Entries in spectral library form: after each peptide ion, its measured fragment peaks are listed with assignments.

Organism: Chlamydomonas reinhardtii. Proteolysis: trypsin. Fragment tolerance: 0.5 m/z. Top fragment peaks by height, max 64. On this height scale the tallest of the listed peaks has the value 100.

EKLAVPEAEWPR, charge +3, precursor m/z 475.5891
(175.10 3) (y1)
(201.09 3)
(203.11 9)
(227.13 4)
(229.45 2)
(231.14 6)
(251.03 2)
(272.15 7) (y2)
(285.33 2)
(294.26 3)
(298.14 3)
(310.65 2)
(329.82 8) (y5 2+)
(341.17 4)
(350.22 2)
(360.77 34)
(375.38 4)
(384.37 3) (b7 2+)
(390.97 12)
(391.68 2)
(406.00 2)
(410.88 8)
(416.19 2)
(419.95 6)
(424.42 3)
(427.21 7)
(428.22 2)
(433.86 7)
(438.66 2)
(440.35 4)
(442.91 100) (y7 2+)
(443.76 8)
(457.27 9)
(458.26 27) (y3)
(459.27 7) (y3 13C)
(463.62 18)
(464.33 4)
(465.91 12)
(466.85 7)
(492.42 4) (y8 2+)
(520.61 2)
(523.38 39) (b5-H2O)
(524.35 12)
(541.37 12) (b5)
(542.35 4) (b5 13C)
(543.71 3)
(564.20 6)
(568.43 2)
(577.25 2)
(585.91 13)
(587.27 12) (y4)
(588.27 4) (y4 13C)
(599.02 3)
(600.42 2)
(658.35 9) (y5)
(659.35 4) (y5 13C)
(699.49 2)
(720.40 28)
(721.39 10)
(749.46 4) (b7-H2O)
(750.49 2)
(767.46 3) (b7)
(787.49 2) (y6)
(820.48 2) (b8-H2O)
ID confidence: 99%